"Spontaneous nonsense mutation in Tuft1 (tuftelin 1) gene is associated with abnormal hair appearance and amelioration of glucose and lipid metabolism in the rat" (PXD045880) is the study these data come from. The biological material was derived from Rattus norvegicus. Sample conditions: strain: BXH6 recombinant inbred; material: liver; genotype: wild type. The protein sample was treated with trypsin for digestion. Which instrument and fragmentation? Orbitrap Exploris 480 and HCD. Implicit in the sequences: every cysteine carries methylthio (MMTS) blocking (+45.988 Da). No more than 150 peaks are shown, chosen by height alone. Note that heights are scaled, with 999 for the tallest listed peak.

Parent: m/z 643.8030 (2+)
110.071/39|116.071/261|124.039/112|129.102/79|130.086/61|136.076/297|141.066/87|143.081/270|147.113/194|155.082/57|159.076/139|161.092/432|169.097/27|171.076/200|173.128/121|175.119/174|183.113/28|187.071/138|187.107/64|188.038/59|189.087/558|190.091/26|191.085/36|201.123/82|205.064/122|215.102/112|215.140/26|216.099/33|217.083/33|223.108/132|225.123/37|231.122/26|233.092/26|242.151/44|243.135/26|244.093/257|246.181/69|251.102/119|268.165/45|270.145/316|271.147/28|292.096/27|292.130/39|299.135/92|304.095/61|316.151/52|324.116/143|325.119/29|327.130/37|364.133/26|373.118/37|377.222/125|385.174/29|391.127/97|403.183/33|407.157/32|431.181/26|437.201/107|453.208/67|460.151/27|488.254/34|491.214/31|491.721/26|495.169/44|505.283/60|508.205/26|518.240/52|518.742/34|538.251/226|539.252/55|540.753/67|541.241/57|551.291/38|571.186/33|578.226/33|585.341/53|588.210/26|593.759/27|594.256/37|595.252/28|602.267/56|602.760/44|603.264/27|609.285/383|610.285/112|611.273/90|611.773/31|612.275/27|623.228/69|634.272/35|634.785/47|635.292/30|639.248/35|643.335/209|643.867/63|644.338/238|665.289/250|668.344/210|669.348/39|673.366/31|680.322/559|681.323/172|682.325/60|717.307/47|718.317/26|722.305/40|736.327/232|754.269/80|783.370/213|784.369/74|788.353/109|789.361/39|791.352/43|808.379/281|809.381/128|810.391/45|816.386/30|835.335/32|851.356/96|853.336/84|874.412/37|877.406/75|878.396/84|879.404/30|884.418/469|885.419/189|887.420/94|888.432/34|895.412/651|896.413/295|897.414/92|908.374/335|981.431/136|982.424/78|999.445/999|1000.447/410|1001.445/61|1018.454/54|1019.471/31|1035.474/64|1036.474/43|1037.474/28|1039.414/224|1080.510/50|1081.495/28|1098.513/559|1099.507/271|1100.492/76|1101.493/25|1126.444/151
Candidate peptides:
- STVDTDYQMVK (0.99)
Modifications: none
Calculated monoisotopic mass: 1285.5860 Da
Mass error: +4.2 ppm
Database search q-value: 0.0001
Source protein: Adenosine deaminase (Ada, Q920P6)
Protein's organism: Rattus norvegicus
Neutral mass: 1285.591 Da
Fragment annotation: y1-H2O = 129.102; y1-NH3 = 130.086; immonium Y = 136.076; y1 = 147.113; a2 = 161.092; b2-H2O = 171.076; b2 = 189.087; b2 isotope = 190.091; y2 = 246.181; b3-H2O = 270.145; b3-H2O isotope = 271.147; int(TVD) = 316.151; y3 = 377.222; b4-H2O = 385.174; b4 = 403.183; int(DYQ) = 407.157; y4-NH3 = 488.254; int(DTDY) = 495.169; y4 = 505.283; int(TDYQ) = 508.205; y9-H2O++ = 540.753; y5 = 668.344; y5 isotope = 669.348; y6 = 783.370; y6 isotope = 784.369; y7 = 884.418; y7 isotope = 885.419; y8-H2O = 981.431; y8 = 999.445; y8 isotope = 1000.447; y8 2nd isotope = 1001.445; y9-H2O = 1080.510; y9-NH3 = 1081.495; y9 = 1098.513; y9 isotope = 1099.507
Looks chimeric with: GEGM[Oxidation]SQAATICR (2+), giving y1 = 175.119; b2 = 187.071; b3 = 244.093; y2 = 324.116; b4 = 391.127; y3 = 437.201; y4 = 538.251; y5 = 609.285; y6 = 680.322; y7 = 808.379; y8 = 895.412